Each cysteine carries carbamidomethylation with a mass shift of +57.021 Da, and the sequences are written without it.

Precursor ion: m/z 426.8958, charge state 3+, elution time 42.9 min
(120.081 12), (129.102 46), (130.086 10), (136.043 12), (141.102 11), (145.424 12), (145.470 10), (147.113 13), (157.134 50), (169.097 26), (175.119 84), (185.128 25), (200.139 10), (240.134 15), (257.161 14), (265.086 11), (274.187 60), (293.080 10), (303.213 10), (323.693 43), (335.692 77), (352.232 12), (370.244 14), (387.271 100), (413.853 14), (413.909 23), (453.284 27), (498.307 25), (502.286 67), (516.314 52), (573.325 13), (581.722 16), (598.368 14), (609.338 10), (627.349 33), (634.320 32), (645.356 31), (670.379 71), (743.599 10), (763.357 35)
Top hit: KQITM[+31.9898]EELVR
Conf.: probable, 90%
Theoretical neutral mass: 1277.6649 Da | Precursor error: +0.5 ppm | Explained intensity: 49% | Cleavages seen: 7 of 9 | Protein match: Plectin (PLEC, Q15149) | Species: Homo sapiens | Residues the ladder does not order: K1-Q2, T4-M5
Fragment annotation:
120.081  b2-H2O++
175.119  y1+
240.134  b2-NH3+
257.161  b2+
265.086  internal-TM[+31.9898]
274.187  y2+
293.080  internal-M[+31.9898]E
352.232  b3-H2O+
370.244  b3+
387.271  y3+
453.284  b4-H2O+
498.307  y4-H2O+
516.314  y4+
627.349  y5-H2O+
634.320  b5+
645.356  y5+
763.357  b6+

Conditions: Species of origin: Homo sapiens. Proteolysis was carried out with trypsin. Peptides were fragmented with HCD and the spectra were recorded on Q Exactive HF.